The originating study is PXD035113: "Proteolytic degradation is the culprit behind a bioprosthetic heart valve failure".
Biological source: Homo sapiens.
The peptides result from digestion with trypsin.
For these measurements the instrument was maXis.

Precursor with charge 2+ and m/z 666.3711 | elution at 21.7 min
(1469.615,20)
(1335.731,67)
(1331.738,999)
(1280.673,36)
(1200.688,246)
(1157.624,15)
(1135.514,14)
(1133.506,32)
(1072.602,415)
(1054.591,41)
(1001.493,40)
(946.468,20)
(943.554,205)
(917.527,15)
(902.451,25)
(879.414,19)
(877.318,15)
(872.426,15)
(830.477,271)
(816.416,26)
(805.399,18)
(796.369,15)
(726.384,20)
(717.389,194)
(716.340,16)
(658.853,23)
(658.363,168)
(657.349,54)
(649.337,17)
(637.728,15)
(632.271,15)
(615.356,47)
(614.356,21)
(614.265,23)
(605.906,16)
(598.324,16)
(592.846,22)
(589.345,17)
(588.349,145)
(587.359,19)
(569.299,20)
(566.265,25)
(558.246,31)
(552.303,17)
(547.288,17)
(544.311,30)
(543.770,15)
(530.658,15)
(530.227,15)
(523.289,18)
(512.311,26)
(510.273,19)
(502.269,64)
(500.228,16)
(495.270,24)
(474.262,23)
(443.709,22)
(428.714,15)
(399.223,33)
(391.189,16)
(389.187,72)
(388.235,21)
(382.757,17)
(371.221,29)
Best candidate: MKELLETVVNR (prob. 99%)
Mods: none; Matched intensity: 69%; Bonds covered: 8 of 10; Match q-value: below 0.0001; From protein: Apolipoprotein C-IV (APOC4, P55056); Location: 54-64; Measured neutral mass: 1330.728 Da
Ions assigned:
(1469.615,20) (unknown)
(1335.731,67) (unknown)
(1331.738,999) (p)
(1280.673,36) (unknown)
(1200.688,246) (y10)
(1157.624,15) (b10)
(1135.514,14) (unknown)
(1133.506,32) (unknown)
(1072.602,415) (y9)
(1054.591,41) (y9-H2O)
(1001.493,40) (unknown)
(946.468,20) (unknown)
(943.554,205) (y8)
(917.527,15) (unknown)
(902.451,25) (unknown)
(879.414,19) (unknown)
(877.318,15) (unknown)
(872.426,15) (unknown)
(830.477,271) (y7)
(816.416,26) (unknown)
(805.399,18) (unknown)
(796.369,15) (unknown)
(726.384,20) (b6-H2O)
(717.389,194) (y6)
(716.340,16) (unknown)
(658.853,23) (unknown)
(658.363,168) (unknown)
(657.349,54) (unknown)
(649.337,17) (unknown)
(637.728,15) (unknown)
(632.271,15) (unknown)
(615.356,47) (b5)
(614.356,21) (unknown)
(614.265,23) (unknown)
(605.906,16) (unknown)
(598.324,16) (b5-NH3)
(592.846,22) (unknown)
(589.345,17) (unknown)
(588.349,145) (y5)
(587.359,19) (a5)
(569.299,20) (unknown)
(566.265,25) (unknown)
(558.246,31) (unknown)
(552.303,17) (unknown)
(547.288,17) (unknown)
(544.311,30) (unknown)
(543.770,15) (unknown)
(530.658,15) (unknown)
(530.227,15) (unknown)
(523.289,18) (unknown)
(512.311,26) (unknown)
(510.273,19) (unknown)
(502.269,64) (b4)
(500.228,16) (unknown)
(495.270,24) (unknown)
(474.262,23) (unknown)
(443.709,22) (unknown)
(428.714,15) (unknown)
(399.223,33) (unknown)
(391.189,16) (unknown)
(389.187,72) (b3)
(388.235,21) (y3)
(382.757,17) (unknown)
(371.221,29) (unknown)